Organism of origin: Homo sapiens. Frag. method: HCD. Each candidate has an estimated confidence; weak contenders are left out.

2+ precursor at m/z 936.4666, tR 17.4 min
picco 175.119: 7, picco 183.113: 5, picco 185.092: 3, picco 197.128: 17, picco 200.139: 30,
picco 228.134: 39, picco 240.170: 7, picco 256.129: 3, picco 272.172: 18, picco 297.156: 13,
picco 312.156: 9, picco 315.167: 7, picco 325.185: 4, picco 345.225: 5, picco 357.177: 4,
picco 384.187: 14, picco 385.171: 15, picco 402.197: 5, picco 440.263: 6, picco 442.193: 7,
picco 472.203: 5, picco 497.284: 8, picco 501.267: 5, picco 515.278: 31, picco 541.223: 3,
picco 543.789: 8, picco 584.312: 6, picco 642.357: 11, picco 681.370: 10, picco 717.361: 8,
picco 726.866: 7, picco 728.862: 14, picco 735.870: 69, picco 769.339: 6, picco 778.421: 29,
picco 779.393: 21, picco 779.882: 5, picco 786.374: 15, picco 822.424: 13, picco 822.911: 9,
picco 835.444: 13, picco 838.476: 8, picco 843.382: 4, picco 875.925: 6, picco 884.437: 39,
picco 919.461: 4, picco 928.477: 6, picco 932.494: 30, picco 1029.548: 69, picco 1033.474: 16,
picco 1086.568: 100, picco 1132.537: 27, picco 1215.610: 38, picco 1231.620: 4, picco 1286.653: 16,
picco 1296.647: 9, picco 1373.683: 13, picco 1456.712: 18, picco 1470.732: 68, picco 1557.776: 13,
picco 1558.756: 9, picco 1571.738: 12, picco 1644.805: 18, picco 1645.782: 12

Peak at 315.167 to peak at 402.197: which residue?
Peak-to-peak difference 87.030; matches serine (S), residue mass 87.032.

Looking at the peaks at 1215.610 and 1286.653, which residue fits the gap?
The residue mass of alanine (A) is 71.037, which matches the gap of 71.043.

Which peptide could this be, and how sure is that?
* NLSSPSAEGPPGPPSGPAPR, probability 0.99

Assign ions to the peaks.
y12 at 1086.568; y11 at 1029.548; y16(2+) at 735.870; y16 at 1470.732; b2 at 228.134; y13 at 1215.610; y11(2+) at 515.278; a2 at 200.139; y10 at 932.494; y8 at 778.421; y17(2+) at 779.393; y2 at 272.172; y18 at 1644.805; y14 at 1286.653; b4-NH3 at 385.171; b8 at 786.374; b4-H2O at 384.187; y15 at 1373.683; b3-H2O at 297.156; y9 at 835.444; y17 at 1557.776; y7 at 681.370; y18(2+) at 822.911; y5 at 497.284; y12(2+) at 543.789; y1 at 175.119; int(PSAEG) at 442.193; y16-H2O(2+) at 726.866; b3 at 315.167; b8-NH3 at 769.339; y4 at 440.263; y6 at 584.312; b4 at 402.197; b9 at 843.382; int(PSA) at 256.129; int(SP) at 185.092

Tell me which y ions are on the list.
y1, y2, y4, y5, y6, y7, y8, y9, y10, y11, y12, y13, y14, y15, y16, y17 and y18.

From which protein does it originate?
Target of Myb1 membrane trafficking protein (TOM1, O60784), residues 459 to 478.

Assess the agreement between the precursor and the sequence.
Calculation gives m/z 936.4659, hence an error of +0.7 ppm.